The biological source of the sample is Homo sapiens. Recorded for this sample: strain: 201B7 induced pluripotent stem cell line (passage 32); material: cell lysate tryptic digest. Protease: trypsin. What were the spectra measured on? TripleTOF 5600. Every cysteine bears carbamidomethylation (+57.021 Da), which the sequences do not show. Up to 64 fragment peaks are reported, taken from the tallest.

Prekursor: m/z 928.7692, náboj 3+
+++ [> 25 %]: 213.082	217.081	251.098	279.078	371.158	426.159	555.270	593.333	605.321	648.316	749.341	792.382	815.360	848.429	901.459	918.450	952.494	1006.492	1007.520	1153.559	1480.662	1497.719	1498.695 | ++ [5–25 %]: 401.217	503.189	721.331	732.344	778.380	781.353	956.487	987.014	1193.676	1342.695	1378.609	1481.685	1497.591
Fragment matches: 648.316 y5+ | 848.429 y7+ | 1006.492 y9+ | 1153.559 y10+ | 749.341 y13++ | 426.159 b3+ | 1480.662 y13-NH3+ | 251.098 a2+
Sequence: DYFLTISGNYLPSCFGTSLEALCR
ID confidence: 90%
Chemical formula: C124H186N30O39S2
Calculated monoisotopic mass: 2783.2935 Da
Precursor error: -2.8 ppm
Bonds covered: 6 of 23
Neutral mass: 2783.286 Da